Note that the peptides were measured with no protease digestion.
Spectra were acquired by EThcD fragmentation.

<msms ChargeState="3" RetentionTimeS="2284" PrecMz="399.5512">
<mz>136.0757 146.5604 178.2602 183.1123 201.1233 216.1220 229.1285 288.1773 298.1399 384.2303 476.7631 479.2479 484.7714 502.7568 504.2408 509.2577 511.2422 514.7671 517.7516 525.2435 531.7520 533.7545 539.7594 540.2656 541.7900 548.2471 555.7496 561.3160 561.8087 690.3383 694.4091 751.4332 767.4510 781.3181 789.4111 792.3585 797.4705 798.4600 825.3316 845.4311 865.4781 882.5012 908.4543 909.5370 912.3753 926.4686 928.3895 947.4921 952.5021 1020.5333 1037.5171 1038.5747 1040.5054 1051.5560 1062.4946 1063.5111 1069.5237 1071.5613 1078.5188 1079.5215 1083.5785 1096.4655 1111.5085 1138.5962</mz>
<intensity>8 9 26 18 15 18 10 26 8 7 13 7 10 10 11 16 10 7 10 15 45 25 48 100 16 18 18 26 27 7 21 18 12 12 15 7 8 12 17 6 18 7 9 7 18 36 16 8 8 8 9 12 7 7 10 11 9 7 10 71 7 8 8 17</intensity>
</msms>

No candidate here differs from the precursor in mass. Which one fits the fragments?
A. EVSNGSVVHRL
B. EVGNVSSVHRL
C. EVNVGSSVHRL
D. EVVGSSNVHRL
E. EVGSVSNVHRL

A: EVSNGSVVHRL.

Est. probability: 99%
Assignments:
926.4686  c9
694.4091  z6
751.4332  z7
865.4781  z8
541.7900  c10^2
201.1233  a2
789.4111  c8
476.7631  z9^2
767.4510  y7
504.2408  c5
484.7714  y9^2
298.1399  b3-H2O
952.5021  z9
690.3383  c7
384.2303  y7^2